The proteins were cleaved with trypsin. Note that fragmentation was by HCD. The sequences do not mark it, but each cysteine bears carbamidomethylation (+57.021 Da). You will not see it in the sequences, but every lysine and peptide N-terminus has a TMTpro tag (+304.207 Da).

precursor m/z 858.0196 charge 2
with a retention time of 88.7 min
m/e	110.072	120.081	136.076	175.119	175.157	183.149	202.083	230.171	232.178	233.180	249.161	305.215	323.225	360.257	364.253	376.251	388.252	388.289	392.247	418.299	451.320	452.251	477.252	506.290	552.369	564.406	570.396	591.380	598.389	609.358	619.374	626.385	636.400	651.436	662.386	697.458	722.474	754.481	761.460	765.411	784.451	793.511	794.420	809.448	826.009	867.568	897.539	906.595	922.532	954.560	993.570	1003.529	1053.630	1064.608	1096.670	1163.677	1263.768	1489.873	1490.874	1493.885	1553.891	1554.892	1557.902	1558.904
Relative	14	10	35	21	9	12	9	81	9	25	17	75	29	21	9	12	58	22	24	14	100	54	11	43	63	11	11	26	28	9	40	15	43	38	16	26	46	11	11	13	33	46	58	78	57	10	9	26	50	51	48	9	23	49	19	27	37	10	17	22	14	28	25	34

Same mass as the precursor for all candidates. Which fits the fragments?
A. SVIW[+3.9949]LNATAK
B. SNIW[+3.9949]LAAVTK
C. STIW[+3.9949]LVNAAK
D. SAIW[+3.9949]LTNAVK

Choose B, SNIW[+3.9949]LAAVTK. The b and y ions that match come to 2 for A, 15 for B, 2 for C and 2 for D.

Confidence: 90%
Peak assignments:
m/z 305.215: cleaved tag
m/z 364.253: a1
m/z 388.252: y5-H2O²⁺
m/z 392.247: b1
m/z 451.320: y1
m/z 506.290: b2
m/z 552.369: y2
m/z 591.380: a3
m/z 619.374: b3
m/z 651.436: y3
m/z 722.474: y4
m/z 793.511: y5
m/z 809.448: b4
m/z 906.595: y6
m/z 922.532: b5
m/z 993.570: b6
m/z 1064.608: b7
m/z 1096.670: y7
m/z 1163.677: b8